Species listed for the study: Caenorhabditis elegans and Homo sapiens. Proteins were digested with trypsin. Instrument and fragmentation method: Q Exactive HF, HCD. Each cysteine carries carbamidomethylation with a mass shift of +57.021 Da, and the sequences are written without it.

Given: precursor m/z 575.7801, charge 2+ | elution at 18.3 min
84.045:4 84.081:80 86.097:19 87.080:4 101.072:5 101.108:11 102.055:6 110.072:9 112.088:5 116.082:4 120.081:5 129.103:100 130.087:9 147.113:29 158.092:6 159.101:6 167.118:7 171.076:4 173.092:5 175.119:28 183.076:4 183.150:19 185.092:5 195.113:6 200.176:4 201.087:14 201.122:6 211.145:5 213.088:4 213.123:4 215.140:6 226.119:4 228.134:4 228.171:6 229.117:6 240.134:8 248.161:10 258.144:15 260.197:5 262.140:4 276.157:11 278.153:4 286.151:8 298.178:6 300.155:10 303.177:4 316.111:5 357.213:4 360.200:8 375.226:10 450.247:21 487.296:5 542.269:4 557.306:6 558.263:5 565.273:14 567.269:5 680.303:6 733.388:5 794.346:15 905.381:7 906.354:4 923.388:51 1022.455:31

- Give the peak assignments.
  {"immonium E-H2O": 84.045, "immonium K-NH3": 84.081, "immonium Q": 101.072, "a1": 101.108, "immonium E": 102.055, "immonium R-NH3": 112.088, "immonium F": 120.081, "y1-NH3": 158.092, "y1": 175.119, "a2": 200.176, "b2-NH3": 211.145, "b2": 228.171, "y2-NH3": 286.151, "y2": 303.177, "b3": 357.213, "y3": 450.247, "y4": 565.273, "precursor-NH3²⁺": 567.269, "y5": 680.303, "y6": 794.346, "y7-H2O": 905.381, "y7-NH3": 906.354, "y7": 923.388, "y8": 1022.455}

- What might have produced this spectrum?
  KVENDDFQR
Probability correct: 99%

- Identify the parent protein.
  Probable rRNA-processing protein EBP2 homolog (C18A3.3, Q09958, Caenorhabditis elegans), residues 121 to 129.